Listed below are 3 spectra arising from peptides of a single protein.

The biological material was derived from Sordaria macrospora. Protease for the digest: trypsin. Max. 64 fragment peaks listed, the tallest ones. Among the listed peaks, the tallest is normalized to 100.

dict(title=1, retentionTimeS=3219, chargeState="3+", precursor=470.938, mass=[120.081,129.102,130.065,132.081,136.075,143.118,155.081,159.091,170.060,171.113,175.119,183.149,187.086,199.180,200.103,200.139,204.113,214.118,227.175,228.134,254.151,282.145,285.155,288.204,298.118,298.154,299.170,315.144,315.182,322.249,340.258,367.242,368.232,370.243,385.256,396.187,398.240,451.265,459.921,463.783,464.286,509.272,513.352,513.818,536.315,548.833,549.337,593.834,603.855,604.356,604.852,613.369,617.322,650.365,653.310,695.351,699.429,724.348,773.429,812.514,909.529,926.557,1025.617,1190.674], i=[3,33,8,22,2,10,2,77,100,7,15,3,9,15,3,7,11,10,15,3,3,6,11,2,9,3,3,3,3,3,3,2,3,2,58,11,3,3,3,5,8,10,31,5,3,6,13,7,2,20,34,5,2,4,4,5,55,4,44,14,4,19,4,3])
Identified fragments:
* 143.118 = int AV-CO
* 159.091 = W immonium
* 171.113 = int AV
* 175.119 = y1
* 200.103 = int QA
* 200.139 = int NI-CO
* 214.118 = int VN
* 228.134 = int NI
* 285.155 = int AVN
* 288.204 = y2
* 298.118 = b2-NH3
* 299.170 = int QAV
* 315.144 = b2
* 315.182 = int WK
* 367.242 = y3-H2O
* 368.232 = y3-NH3
* 385.256 = y3
* 398.240 = int AVNI
* 463.783 = y7²⁺
* 513.352 = y4
* 548.833 = y9²⁺
* 604.356 = y10-NH3²⁺
* 695.351 = b6-NH3
* 699.429 = y5
* 812.514 = y6
* 909.529 = y7-NH3
* 926.557 = y7
* 1025.617 = y8
Match: WQAVNIWKPIR (high, 99%)

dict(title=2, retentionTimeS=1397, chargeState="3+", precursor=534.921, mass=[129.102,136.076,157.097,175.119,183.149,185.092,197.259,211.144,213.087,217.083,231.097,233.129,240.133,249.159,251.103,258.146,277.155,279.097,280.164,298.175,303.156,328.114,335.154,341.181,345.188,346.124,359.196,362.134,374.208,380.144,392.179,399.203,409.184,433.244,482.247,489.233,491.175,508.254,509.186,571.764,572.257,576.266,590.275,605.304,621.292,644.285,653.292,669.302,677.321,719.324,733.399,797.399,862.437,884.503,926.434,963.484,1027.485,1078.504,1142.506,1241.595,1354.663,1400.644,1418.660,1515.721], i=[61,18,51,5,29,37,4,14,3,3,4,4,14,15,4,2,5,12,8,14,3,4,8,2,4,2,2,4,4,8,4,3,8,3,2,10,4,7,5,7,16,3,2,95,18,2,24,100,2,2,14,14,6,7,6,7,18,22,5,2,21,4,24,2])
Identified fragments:
* 136.076 = Y immonium
* 157.097 = a2
* 175.119 = y1
* 183.149 = int PL-CO
* 185.092 = b2
* 211.144 = int PL
* 213.087 = int TE-H2O
* 217.083 = int DT
* 231.097 = int TE
* 240.133 = int EK-H2O
* 249.159 = int LY-CO
* 251.103 = int YS
* 258.146 = int EK
* 277.155 = int LY
* 279.097 = int YD
* 280.164 = b3-H2O
* 298.175 = b3
* 303.156 = y5-CH4SO²⁺
* 328.114 = int DTE-H2O
* 335.154 = y5²⁺
* 345.188 = y3-CH4SO
* 346.124 = int DTE
* 362.134 = int YDT-H2O
* 374.208 = int PLY
* 380.144 = int YDT
* 392.179 = int LYD
* 399.203 = y6²⁺
* 409.184 = y3
* 489.233 = int PLYD
* 508.254 = y4-CH4SO
* 509.186 = int YDTE
* 571.764 = y9²⁺
* 572.257 = y4
* 576.266 = b5
* 605.304 = y5-CH4SO
* 621.292 = y10-CH4SO²⁺
* 644.285 = y10-H2O²⁺
* 653.292 = y10²⁺
* 669.302 = y5
* 677.321 = b6
* 719.324 = int PLYDTE
* 733.399 = y6-CH4SO
* 797.399 = y6
* 862.437 = y7-CH4SO
* 926.434 = y7
* 963.484 = y8-CH4SO
* 1027.485 = y8
* 1142.506 = y9
* 1354.663 = y11-CH4SO
* 1400.644 = y11-H2O
* 1418.660 = y11
* 1515.721 = y12
Match: SPLYDTEKPYSM[Oxidation]R (high, 99%)

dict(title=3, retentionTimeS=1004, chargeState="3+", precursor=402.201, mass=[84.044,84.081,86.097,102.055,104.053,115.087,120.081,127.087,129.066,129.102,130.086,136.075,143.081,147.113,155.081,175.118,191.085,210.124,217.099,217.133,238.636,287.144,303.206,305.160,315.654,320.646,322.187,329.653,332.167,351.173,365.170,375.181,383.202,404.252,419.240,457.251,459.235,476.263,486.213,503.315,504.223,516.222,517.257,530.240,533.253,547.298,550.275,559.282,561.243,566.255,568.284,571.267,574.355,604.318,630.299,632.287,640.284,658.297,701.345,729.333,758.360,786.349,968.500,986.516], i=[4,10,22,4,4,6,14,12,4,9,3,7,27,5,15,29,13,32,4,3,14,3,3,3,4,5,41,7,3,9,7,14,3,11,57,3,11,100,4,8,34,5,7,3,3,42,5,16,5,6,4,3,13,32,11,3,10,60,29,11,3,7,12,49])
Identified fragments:
* 84.044 = E-H2O immonium
* 102.055 = E immonium
* 104.053 = M immonium
* 120.081 = F immonium
* 127.087 = int PG-CO
* 129.066 = int GA
* 155.081 = int PG
* 175.118 = y1
* 191.085 = a2
* 210.124 = y3²⁺
* 238.636 = y4²⁺
* 305.160 = y2-NH3
* 320.646 = b6-H2O²⁺
* 322.187 = y2
* 329.653 = b6²⁺
* 365.170 = b7²⁺
* 375.181 = b3
* 383.202 = int REP
* 419.240 = y3
* 459.235 = y4-NH3
* 476.263 = y4
* 486.213 = b4-H2O
* 504.223 = b4
* 547.298 = y5
* 550.275 = y10-H2O²⁺
* 559.282 = y10²⁺
* 604.318 = y6
* 630.299 = a6
* 640.284 = b6-H2O
* 658.297 = b6
* 729.333 = b7
* 758.360 = a8
* 786.349 = b8
* 968.500 = y9-H2O
* 986.516 = y9
Match: SMREPGAGPFR (high, 99%)

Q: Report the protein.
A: GA4 desaturase (SMACR_08858, A0A8S8ZFC6).

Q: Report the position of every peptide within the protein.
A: SPLYDTEKPYSMR (43-55), SMREPGAGPFR (78-88), WQAVNIWKPIR (195-205).

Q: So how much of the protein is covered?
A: In residues: 35 of 345, or 10%.